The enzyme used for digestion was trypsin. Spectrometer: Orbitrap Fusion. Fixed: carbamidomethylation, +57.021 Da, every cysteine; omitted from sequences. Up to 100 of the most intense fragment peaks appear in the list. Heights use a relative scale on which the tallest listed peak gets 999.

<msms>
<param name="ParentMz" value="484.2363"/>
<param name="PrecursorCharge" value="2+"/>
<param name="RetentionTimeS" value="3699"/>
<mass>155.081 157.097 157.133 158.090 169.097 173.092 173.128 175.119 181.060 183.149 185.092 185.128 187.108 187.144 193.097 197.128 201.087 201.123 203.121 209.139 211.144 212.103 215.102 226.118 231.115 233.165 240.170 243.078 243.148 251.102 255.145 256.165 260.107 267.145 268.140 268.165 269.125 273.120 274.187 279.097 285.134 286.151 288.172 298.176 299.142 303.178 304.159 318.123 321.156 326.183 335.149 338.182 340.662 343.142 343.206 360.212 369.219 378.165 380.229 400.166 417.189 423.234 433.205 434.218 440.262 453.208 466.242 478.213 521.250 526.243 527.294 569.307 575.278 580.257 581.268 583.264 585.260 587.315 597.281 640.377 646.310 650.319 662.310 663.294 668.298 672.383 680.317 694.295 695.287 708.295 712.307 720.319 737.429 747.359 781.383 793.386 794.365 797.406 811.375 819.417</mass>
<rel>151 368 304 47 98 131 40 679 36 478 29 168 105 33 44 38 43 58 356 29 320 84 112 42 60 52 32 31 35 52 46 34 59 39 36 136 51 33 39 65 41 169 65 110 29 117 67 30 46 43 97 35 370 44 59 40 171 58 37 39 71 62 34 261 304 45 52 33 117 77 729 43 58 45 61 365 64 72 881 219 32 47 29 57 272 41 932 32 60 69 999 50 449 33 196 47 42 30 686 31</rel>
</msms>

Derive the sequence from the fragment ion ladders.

A precursor at m/z 484.2363 with charge 2+ means a neutral mass of 966.458 Da.

y-ion ladder, read starting at the C-terminus, from H2O plus a proton (19.018):
y1 175.119: +156.101 = R
y2 303.178: +128.059 = Q
y3 434.218: +131.040 = M
y4 597.281: +163.063 = Y
y5 712.307: +115.026 = D
y6 811.375: +99.068 = V
Difference between MH+ and the last y ion: 156.09 = tentatively R, or G + V, order unknown

b ladder from the N-terminus, baseline proton = 1.007:
b(n) 157.097: +156.090 = tentatively R, or G + V, order unknown
b(n) 256.165: +99.068 = V

Partial sequence: [156.090]VDYMQR.

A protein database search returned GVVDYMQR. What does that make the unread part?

156.090 = GV (calculated 156.090)
Calculated mass 966.459 Da; observed 966.458 Da.

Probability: 99%
Fragment annotation:
* 712.307 = y5
* 597.281 = y4
* 811.375 = y6
* 175.119 = y1
* 157.097 = b2
* 434.218 = y3
* 286.151 = y2-NH3
* 303.178 = y2
* 417.189 = y3-NH3
* 695.287 = y5-NH3
* 378.165 = int. VDY
* 158.090 = y1-NH3
* 580.257 = y4-NH3
* 256.165 = b3
* 694.295 = y5-H2O
* 299.142 = y4++
Likely co-fragmented peptide: MVPLSPPAR (2+), giving b2 231.115, y3 343.206, y4 440.262, y5 527.294, y6 640.377, y7 737.429